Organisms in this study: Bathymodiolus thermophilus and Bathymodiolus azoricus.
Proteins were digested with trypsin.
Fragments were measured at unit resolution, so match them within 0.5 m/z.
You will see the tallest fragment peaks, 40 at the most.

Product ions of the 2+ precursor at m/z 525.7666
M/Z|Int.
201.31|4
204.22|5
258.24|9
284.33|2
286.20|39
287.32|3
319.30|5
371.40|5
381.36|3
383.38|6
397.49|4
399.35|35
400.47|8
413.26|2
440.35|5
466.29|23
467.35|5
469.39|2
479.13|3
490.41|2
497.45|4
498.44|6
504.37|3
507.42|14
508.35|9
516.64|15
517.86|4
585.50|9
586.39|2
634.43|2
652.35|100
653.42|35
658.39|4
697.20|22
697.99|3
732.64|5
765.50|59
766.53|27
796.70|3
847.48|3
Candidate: DGLIWFDGK
Probability: 99%
Explained intensity: 78%
Bond coverage: 5 of 8
Precursor neutral mass: 1049.519 Da
Labelled peaks: {"204.22": "y2", "258.24": "a3", "286.20": "b3", "319.30": "y3", "381.36": "b4-H2O", "383.38": "y6 2+", "399.35": "b4", "400.47": "b4 iso1", "466.29": "y4", "467.35": "y4 iso1", "516.64": "parent-H2O 2+", "585.50": "b5", "586.39": "b5 iso1", "634.43": "y5-H2O", "652.35": "y5", "653.42": "y5 iso1", "765.50": "y6", "766.53": "y6 iso1", "847.48": "b7"}